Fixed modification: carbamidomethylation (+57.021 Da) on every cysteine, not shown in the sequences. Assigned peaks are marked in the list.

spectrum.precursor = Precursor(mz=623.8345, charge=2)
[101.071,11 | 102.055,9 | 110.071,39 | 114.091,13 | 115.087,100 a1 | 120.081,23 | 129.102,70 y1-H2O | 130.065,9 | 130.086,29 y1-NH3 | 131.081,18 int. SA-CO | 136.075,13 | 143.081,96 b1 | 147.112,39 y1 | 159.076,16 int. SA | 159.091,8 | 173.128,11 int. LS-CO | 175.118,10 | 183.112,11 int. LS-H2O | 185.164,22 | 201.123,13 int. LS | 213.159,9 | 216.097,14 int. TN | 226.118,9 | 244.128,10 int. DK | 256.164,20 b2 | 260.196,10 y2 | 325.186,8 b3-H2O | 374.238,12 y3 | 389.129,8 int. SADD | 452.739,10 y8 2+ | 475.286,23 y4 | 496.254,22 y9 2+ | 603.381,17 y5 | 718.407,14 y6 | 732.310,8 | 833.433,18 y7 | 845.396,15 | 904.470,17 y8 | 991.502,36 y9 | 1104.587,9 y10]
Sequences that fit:
* [Carbamyl]-VLSADDKTNIK [very likely]
Modified residues: carbamylation on the N-terminus
Elemental formula: C52H91N15O20
Mass error: -1.6 ppm
Bond coverage: 10 of 10
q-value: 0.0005
Measured neutral mass: 1245.654 Da

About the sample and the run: Source species: Rattus norvegicus. Experimental condition: method: nanoLC-MS/MS, data-dependent acquisition, label-free. Proteins were cut into peptides with trypsin.